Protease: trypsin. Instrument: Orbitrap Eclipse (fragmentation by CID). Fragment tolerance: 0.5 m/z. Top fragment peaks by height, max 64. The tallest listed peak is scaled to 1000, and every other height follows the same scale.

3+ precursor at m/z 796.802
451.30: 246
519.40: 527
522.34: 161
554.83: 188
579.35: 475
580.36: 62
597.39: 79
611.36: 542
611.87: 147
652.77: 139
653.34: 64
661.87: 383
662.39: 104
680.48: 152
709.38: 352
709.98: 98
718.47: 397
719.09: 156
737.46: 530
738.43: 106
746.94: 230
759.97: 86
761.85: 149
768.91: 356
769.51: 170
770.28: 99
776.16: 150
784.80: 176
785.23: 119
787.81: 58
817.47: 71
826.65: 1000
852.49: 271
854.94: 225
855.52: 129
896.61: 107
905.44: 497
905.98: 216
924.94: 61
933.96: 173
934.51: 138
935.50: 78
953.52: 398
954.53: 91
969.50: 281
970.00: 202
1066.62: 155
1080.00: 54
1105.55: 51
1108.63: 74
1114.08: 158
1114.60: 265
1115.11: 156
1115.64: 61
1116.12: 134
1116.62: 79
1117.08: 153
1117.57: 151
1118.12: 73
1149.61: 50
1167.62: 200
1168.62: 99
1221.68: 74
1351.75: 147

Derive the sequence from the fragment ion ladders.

The precursor sits at m/z 796.802 with charge 3+, so the neutral mass is 2387.384 Da.

In the y series, reading runs from the C-terminus and begins at water plus a proton (19.018):
y1 451.30: +432.28 = K(+304.21)
y2 522.34: +71.04 = A
y3 579.35: +57.01 = G
y4 680.48: +101.13 = T
y6 852.49: +172.01 = perhaps A + T, or D + G (order unknown)
y7 953.52: +101.03 = T
y8 1066.62: +113.10 = L/I
y9 1167.62: +101.00 = T
y11 1351.75: +184.13 = perhaps A + L/I, or P + S (order unknown)
Subtract the last y ion from the whole peptide (MH+): 1036.64 = an unresolved gap

b series (read from the N-terminus; start 1.007, a proton):
b(n) 1108.63: +1107.62 = an unresolved gap
b(n) 1221.68: +113.05 = L/I

Between the cleavages of b 1108.63 and y 1351.75, by the precursor mass: 70.98 = A

From these steps alone: <gap 1036.64>ALTLT<gap 172.01>TGAK(+304.21). L stands for leucine or isoleucine, which have the same mass.

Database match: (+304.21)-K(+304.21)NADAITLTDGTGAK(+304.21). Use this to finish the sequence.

- (+304.21)-K(+304.21)NAD: calculated 1036.616, observed 1036.64
- DG: calculated 172.048, observed 172.01
Whole peptide: calculated 2387.384 Da, measured 2387.384.

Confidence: 0.99
Marked peaks: 451.30 [y1]; 519.40 [b4(2+)]; 522.34 [y2]; 554.83 [b5(2+)]; 579.35 [y3]; 580.36 [y3+i]; 611.36 [b6(2+)]; 661.87 [b7(2+)]; 680.48 [y4]; 709.38 [b8-H2O(2+) or a1]; 718.47 [b8(2+)]; 737.46 [y5 or b1]; 759.97 [b9-H2O(2+)]; 768.91 [b9(2+)]; 826.65 [b10(2+) or y14(2+)]; 852.49 [y6]; 854.94 [b11(2+)]; 896.61 [b12-H2O(2+)]; 905.44 [b12(2+)]; 924.94 [b13-H2O(2+)]; 933.96 [b13(2+)]; 953.52 [y7]; 954.53 [y7+i]; 969.50 [b14(2+)]; 1066.62 [y8]; 1108.63 [b5]; 1149.61 [y9-H2O]; 1167.62 [y9]; 1168.62 [y9+i]; 1221.68 [b6]; 1351.75 [y11]